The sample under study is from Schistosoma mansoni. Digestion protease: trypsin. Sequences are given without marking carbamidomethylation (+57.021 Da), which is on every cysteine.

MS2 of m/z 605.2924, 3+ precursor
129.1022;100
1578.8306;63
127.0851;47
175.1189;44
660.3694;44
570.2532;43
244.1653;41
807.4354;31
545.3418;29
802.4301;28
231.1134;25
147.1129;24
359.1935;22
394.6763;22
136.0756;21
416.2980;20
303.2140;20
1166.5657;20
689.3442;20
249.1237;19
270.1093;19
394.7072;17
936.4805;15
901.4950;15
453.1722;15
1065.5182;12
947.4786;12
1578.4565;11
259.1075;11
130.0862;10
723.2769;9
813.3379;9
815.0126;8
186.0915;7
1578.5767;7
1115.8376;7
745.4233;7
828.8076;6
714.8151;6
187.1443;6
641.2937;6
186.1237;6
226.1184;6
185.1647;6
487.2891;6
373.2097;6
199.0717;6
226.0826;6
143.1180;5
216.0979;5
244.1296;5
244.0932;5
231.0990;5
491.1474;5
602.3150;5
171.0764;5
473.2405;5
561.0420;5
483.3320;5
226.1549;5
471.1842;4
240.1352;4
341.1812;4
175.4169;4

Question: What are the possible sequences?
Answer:
- EFNEKTEEFDELKR 99%

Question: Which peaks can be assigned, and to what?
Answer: 175.1189 y1 | 249.1237 a2 | 259.1075 b2-H2O | 303.2140 y2 | 341.1812 internal EKT-H2O | 359.1935 internal EKT | 416.2980 y3 | 545.3418 y4 | 660.3694 y5 | 807.4354 y6 | 936.4805 y7 | 1065.5182 y8 | 1166.5657 y9

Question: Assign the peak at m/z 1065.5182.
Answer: m/z 1065.5182 = y8; the last 8 residues (EEFDELKR), charge 1+.